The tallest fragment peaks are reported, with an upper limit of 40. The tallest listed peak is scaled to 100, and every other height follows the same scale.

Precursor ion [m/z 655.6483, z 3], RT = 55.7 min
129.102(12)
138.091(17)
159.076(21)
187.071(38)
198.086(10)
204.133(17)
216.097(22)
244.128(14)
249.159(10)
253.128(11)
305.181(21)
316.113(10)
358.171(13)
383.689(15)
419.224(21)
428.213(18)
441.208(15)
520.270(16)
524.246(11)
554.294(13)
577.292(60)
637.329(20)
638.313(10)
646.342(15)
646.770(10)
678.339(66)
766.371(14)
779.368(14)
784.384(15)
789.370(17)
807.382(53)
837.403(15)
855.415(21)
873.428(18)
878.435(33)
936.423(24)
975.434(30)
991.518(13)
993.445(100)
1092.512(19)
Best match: SGVNTLT[+27.9949]TAVGEETGTNTGK
Probability correct: 0.45
Alternatives: SGVNTLTT[+27.9949]AVGEETGTNTGK (confidence 0.45)
Protein match: Uncharacterized protein (NVIE_016740, A0A060HS03)
Species: Nitrososphaera viennensis
Assigned peaks under the best match: y2 +GK at 204.133; y3 +T at 305.181; y4 +N at 419.224; y5 +T at 520.270; y6 +G at 577.292; y7 +T at 678.339; y8 +E at 807.382; y9 +E at 936.423; y10 +G at 993.445; y11 +V at 1092.512; b3 +SGV at 244.128; b4 +N at 358.171; b9 at 873.428; y1-18 at 129.102; y8-18 at 789.370; y10-18 at 975.434; b5-18 at 441.208; b6-18 at 554.294; b8-18 at 784.384; b9-18 at 855.415; internal TG at 159.076; internal GE at 187.071; internal NT-18 at 198.086; internal NT at 216.097; internal GEE at 316.113

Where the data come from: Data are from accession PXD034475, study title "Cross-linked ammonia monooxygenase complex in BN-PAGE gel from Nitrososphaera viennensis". Derived from Nitrososphaera viennensis EN76. Membranes from ultracentrifugation, DDM extraction, BN-PAGE; AMO band cut and cross-linked in-gel with DSSO, trypsin digestion; nano-LC (UltiMate 3000 RSLC) on Q Exactive HF-X, with or without FAIMS at CV -40/-55/-70 V. Peptides were produced with trypsin as the protease. Fragmentation used: HCD.